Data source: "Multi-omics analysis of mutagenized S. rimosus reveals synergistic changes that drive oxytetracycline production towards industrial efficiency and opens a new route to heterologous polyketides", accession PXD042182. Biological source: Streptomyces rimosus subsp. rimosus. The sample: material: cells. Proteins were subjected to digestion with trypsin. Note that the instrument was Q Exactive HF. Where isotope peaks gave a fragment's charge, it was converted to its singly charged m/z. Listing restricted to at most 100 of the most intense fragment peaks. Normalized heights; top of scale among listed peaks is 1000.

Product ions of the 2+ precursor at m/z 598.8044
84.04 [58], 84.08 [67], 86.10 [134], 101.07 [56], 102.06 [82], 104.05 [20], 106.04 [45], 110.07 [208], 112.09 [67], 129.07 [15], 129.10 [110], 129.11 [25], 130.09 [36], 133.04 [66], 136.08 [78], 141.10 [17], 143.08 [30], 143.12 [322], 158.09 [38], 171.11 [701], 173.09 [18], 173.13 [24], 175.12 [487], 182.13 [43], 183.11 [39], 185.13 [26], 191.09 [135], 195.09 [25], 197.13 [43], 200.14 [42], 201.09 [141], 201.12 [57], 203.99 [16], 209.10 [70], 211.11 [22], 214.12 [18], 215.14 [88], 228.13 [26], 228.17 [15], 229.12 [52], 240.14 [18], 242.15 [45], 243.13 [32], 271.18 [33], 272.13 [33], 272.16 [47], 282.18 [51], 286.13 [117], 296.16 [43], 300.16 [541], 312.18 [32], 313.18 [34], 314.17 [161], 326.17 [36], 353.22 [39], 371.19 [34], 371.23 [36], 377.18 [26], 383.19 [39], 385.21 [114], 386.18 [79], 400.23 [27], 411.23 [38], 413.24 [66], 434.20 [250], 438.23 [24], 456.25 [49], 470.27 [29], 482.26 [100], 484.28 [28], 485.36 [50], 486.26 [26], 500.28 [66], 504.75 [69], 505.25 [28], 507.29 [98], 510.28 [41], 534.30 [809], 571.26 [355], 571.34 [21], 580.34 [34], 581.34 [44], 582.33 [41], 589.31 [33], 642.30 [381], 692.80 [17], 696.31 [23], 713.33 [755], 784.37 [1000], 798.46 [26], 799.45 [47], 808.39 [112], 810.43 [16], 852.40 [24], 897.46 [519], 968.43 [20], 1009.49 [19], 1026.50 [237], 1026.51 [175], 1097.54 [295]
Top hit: VAELAAAHGSDR (confident)
Modified residues: none; Molecular formula: C49H81N17O18; Explained intensity: 67%; Cleavages seen: 9 of 11; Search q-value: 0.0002; Protein match: assimilatory sulfite reductase (ferredoxin) (sir, A0ABY3YXW1); Position in protein: 375-386; Taxon: Streptomyces rimosus; Neutral mass: 1195.594 Da; Order not shown by the fragments: G9-D11
What each peak is:
175.12  y1+
434.20  y4+
571.26  y5+
642.30  y6+
713.33  y7+
784.37  y8+
897.46  y9+
1026.50  y10+
1097.54  y11+
171.11  b2+
300.16  b3+
413.24  b4+
484.28  b5+
158.09  y1-NH3+
696.31  y7-NH3+
504.75  y10-H2O++
143.12  a2+
272.16  a3+
143.08  AA internal
173.09  AE-CO internal
185.13  LA internal
195.09  HG internal
201.09  AE internal
209.10  AH internal
214.12  AAA internal
215.14  EL-CO internal
243.13  EL internal
296.16  AEL-H2O internal
314.17  AEL internal
385.21  AELA internal
84.04  imm. E-H2O
86.10  imm. L/I
102.06  imm. E
110.07  imm. H
112.09  imm. R-NH3